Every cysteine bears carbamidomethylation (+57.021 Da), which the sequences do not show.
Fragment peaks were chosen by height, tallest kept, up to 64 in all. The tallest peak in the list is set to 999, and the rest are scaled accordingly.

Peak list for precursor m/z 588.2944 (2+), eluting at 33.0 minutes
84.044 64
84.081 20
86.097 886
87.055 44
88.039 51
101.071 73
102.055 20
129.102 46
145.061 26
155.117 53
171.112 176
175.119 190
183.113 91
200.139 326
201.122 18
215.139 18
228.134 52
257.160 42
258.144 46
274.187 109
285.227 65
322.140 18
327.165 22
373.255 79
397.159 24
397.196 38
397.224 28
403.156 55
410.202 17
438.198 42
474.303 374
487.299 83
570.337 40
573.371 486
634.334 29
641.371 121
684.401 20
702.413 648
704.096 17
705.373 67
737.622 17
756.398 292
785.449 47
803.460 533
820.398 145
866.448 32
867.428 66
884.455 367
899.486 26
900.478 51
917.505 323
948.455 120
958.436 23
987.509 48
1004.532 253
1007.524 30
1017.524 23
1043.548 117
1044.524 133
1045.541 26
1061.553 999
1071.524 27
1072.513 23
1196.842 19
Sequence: NLQDAM(+15.99)NVVR
How sure: confident
Other possibilities: nothing close
PTMs: oxidation on M6 | Molecular formula: C47H82N16O17S | Precursor mass error: -1.9 ppm | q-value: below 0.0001 | Protein match: T-complex protein 1 subunit gamma (A0A3Q0KEY1) | Position in protein: 394-403 | Species: Schistosoma mansoni
What each peak is:
84.044 immonium Q-NH3
86.097 immonium L/I
87.055 a(1)
88.039 immonium D
101.071 immonium Q
175.119 y(1)
200.139 a(2)
228.134 b(2)
257.160 y(2)-NH3
274.187 y(2)
373.255 y(3)
487.299 y(4)
570.337 y(5)-CH4SO
634.334 y(5)
641.371 y(6)-CH4SO
705.373 y(6)
756.398 y(7)-CH4SO
820.398 y(7)
884.455 y(8)-CH4SO
948.455 y(8)
Likely co-fragmented peptide: IGSNTEVTVVR [z=2] - b(2) 171.112, b(3) 258.144, y(4) 474.303, y(5) 573.371, y(6) 702.413, y(7) 803.460, y(8) 917.505, y(9) 1004.532, y(10) 1061.553

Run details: The biological source of the sample is Schistosoma mansoni. The sample: material: esophageal fragment of adult worm; time: adult, 45 days after mouse infection. The proteins underwent trypsin digestion. Instrument of acquisition: Q Exactive HF.